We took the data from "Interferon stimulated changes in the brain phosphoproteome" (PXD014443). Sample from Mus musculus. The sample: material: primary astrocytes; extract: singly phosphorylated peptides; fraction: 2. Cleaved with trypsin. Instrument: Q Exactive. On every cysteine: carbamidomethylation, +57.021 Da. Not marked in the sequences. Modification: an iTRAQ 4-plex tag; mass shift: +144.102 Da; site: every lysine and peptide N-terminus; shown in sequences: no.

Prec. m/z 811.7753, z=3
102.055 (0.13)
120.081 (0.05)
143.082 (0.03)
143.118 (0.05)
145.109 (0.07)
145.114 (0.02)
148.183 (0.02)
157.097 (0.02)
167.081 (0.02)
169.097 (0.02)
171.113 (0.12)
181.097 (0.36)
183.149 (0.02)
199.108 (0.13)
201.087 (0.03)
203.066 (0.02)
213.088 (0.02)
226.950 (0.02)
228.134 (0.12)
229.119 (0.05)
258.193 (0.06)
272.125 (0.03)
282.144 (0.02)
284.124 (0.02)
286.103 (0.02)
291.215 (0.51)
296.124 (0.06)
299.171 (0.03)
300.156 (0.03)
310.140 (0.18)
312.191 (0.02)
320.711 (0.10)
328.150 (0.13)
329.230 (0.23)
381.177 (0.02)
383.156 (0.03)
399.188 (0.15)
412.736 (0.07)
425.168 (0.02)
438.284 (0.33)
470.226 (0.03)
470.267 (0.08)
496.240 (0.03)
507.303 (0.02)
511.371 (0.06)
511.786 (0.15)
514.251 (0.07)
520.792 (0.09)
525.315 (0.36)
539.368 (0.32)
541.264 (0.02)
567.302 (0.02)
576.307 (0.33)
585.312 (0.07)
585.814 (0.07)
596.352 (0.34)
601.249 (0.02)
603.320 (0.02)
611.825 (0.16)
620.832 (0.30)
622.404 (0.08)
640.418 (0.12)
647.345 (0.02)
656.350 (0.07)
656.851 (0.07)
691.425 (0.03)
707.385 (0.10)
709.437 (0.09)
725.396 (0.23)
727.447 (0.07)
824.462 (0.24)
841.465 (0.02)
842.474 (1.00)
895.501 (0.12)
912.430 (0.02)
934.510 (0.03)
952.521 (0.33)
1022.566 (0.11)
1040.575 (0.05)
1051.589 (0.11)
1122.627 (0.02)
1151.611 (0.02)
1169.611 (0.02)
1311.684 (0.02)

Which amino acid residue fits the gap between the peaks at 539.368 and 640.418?
Gap: 101.050 | Match: threonine (T) | Residue mass: 101.048

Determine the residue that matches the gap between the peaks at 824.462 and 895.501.
Peak-to-peak difference 71.039; matches alanine (A), residue mass 71.037.

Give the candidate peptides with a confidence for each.
LAPITSDPTEAAAVGAVEASFK
Confidence in the match: 99%
Other possibilities: none

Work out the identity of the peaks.
y1 = 291.215, y2 = 438.284, y3 = 525.315, y4 = 596.352, y5 = 725.396, y6 = 824.462, y6++ = 412.736, y7 = 895.501, y8 = 952.521, y9 = 1051.589, y10 = 1122.627, b1 = 258.193, b2 = 329.230, b4 = 539.368, b5 = 640.418, b6 = 727.447, b7 = 842.474, b9 = 1040.575, b10 = 1169.611, b12 = 1311.684, y3-H2O = 507.303, y5-H2O = 707.385, y8-H2O = 934.510, b5-H2O = 622.404, b6-H2O = 709.437, b9-H2O = 1022.566, b10-H2O = 1151.611, a4 = 511.371, AA internal = 143.082, AV-CO internal = 143.118, VG internal = 157.097, AP internal = 169.097, AV internal = 171.113, PT-H2O internal = 181.097, PT internal = 199.108, EA internal = 201.087, SD internal = 203.066, DP internal = 213.088, AVG internal = 228.134, VE internal = 229.119, EAA internal = 272.125, AVE-H2O internal = 282.144, AAVG internal = 299.171, AVE internal = 300.156, PTE-H2O internal = 310.140, PIT internal = 312.191, PTE internal = 328.150, PTEA internal = 399.188, PTEAA internal = 470.226, PITSD internal = 514.251, PTEAAA internal = 541.264, imm. E = 102.055, imm. F = 120.081, tag ion = 145.109

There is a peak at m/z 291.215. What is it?
The peak at m/z 291.215 comes from y1, that is, the last residue (K), charge 1+.

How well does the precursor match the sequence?
The error is -0.1 ppm, given a calculated m/z of 811.7754.

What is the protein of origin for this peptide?
Pyruvate kinase PKM (Pkm, P52480), residues 401 to 422.

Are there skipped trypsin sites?
Count: 0.